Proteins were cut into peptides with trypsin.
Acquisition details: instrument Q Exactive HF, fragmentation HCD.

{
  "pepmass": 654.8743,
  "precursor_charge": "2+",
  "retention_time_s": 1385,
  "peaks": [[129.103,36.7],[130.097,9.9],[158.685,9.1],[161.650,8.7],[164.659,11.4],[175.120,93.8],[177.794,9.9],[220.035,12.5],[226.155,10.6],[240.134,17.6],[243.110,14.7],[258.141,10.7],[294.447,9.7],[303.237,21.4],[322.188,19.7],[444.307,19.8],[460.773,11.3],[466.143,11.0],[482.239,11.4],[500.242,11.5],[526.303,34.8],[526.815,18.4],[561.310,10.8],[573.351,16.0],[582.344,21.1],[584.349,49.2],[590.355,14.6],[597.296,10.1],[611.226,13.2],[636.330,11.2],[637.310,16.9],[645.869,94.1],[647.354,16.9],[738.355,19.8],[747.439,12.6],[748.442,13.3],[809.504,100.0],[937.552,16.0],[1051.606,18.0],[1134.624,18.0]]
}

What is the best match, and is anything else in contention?
EKNQPKPSPKR - confident

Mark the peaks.
175.120 = y_1 | 226.155 = int. PK | 240.134 = b_2-H2O | 243.110 = int. NQ | 258.141 = b_2 | 460.773 = y_8-NH3^2+ | 482.239 = b_4-H2O | 500.242 = b_4 | 526.303 = y_9^2+ | 584.349 = y_5 | 590.355 = y_10^2+ | 597.296 = b_5 | 645.869 = precursor-H2O^2+ | 809.504 = y_7 | 937.552 = y_8 | 1051.606 = y_9 | 1134.624 = b_10

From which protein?
Alpha-2-macroglobulin receptor-associated protein (LRPAP1, P30533), residues 38 to 48.

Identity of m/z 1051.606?
m/z: 1051.606 | Ion: y_9 | Description: the last 9 residues (NQPKPSPKR), charge 1+